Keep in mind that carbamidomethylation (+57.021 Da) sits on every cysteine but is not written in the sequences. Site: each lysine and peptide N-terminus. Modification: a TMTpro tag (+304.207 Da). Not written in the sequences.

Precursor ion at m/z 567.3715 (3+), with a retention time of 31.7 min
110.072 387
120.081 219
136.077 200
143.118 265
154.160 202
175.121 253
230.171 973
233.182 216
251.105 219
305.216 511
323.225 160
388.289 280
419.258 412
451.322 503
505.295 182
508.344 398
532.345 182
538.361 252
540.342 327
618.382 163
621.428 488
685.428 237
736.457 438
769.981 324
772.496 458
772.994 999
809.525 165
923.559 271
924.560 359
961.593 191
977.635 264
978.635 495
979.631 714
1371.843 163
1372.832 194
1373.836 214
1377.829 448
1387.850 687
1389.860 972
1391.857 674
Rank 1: NLKDLGK, 99%
PTMs: only the fixed ones
Elemental formula: C58[13C]21H137N13[15N]6O20
Explained intensity: 22%
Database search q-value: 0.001
Residues the ladder does not order: none
Annotated peaks: y1 = 451.32, y2 = 508.34, y3 = 621.43, y4 = 736.46, b1 = 419.26, b2 = 532.35, b4++ = 540.34, tag ion = 305.22

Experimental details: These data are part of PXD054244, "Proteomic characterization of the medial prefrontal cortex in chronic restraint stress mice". Sample origin: Mus musculus. Sample details: material: medial prefrontal cortex. Protein digestion was performed with trypsin. Instrument = Orbitrap Fusion Lumos.